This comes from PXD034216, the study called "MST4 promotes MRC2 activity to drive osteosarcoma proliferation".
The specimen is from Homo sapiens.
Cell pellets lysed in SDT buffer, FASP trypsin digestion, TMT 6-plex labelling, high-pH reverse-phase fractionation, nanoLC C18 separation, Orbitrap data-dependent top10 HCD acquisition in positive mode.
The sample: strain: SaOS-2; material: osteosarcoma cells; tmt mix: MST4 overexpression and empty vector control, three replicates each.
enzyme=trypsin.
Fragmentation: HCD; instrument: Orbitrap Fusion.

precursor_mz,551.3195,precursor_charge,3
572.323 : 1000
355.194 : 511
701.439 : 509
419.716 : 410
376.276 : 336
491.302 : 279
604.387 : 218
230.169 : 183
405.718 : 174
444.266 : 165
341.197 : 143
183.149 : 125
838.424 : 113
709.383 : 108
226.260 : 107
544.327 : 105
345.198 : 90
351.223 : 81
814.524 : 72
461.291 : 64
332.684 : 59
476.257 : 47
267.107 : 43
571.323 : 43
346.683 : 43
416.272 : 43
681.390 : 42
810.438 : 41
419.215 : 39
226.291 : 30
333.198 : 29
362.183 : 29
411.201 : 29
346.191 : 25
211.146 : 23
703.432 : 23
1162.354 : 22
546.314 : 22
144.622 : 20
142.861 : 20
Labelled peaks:
internal LP-CO: 183.149
internal LP: 211.146
whole tag: 230.169
internal HE: 267.107
b1: 345.198
b4-H2O++: 346.191
b4-NH3++: 346.683
y4++: 351.223
b4++: 355.194
y1: 376.276
b5-NH3++: 411.201
a2: 416.272
b5++: 419.716
b2: 444.266
b6++: 476.257
y2: 491.302
a3: 544.327
b3: 572.323
y3: 604.387
a4: 681.390
y4: 701.439
b4: 709.383
y5: 814.524
b5: 838.424
Sequence: [TMT6plex]-DVQHELPLDK[TMT6plex]
Probability: 0.99
Mods: a TMT 6/10/11-plex tag on the N-terminus and a TMT 6/10/11-plex tag on K10 | Formula: C68[13C]8H124N16[15N]2O22 | Calculated monoisotopic mass: 1650.9347 Da | Precursor mass error: +1.2 ppm | Share of listed intensity explained: 84% | Cleavages seen: 9 of 9 | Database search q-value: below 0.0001 | Protein: Complex I intermediate-associated protein 30, mitochondrial (NDUFAF1, Q9Y375) | Protein's organism: Homo sapiens | Precursor neutral mass: 1650.937 Da | Residues the ladder does not order: none